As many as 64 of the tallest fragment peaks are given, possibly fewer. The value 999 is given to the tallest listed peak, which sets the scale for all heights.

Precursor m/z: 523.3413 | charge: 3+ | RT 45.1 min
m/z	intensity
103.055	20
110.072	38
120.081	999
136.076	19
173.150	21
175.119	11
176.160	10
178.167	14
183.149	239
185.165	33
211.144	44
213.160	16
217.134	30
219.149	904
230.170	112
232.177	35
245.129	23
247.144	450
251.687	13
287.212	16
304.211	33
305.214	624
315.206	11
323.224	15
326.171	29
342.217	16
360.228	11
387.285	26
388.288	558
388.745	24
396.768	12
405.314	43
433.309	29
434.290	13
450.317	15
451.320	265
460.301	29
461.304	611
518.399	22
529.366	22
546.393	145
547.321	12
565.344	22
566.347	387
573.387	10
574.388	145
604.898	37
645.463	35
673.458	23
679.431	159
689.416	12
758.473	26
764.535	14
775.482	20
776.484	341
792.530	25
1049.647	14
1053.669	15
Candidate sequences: {"FVIK(tmtpro)PIDK(tmtpro)": "secure, 99%"}
Modified residues: a TMTpro tag on K4 and a TMTpro tag on K8 | Elemental formula: C63[13C]14H128N12[15N]4O17 | Calculated mass: 1566.9994 Da | Precursor mass error: +1.7 ppm | Matched intensity: 71% | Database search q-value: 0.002
Fragment matches: 120.081 is immonium F; 183.149 is internal PI-28; 185.165 is internal VI-28; 211.144 is internal PI; 213.160 is internal VI; 219.149 is a2; 247.144 is b2; 305.214 is whole tag; 326.171 is internal PID; 342.217 is b3-18; 360.228 is b3; 388.745 is y4^2+; 396.768 is b4^2+; 433.309 is y1-18; 434.290 is y1-17; 451.320 is y1; 518.399 is internal IK(tmtpro)-28; 546.393 is internal IK(tmtpro); 566.347 is y2; 604.898 is y5^2+; 645.463 is internal VIK(tmtpro); 679.431 is y3; 758.473 is y4-18; 764.535 is a4; 776.484 is y4; 792.530 is b4

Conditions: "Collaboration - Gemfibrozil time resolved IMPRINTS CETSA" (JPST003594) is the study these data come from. Species: Homo sapiens. Sample conditions: strain: PC3; fraction: 18. Cleavage enzyme: trypsin. Measured on Q Exactive (HCD).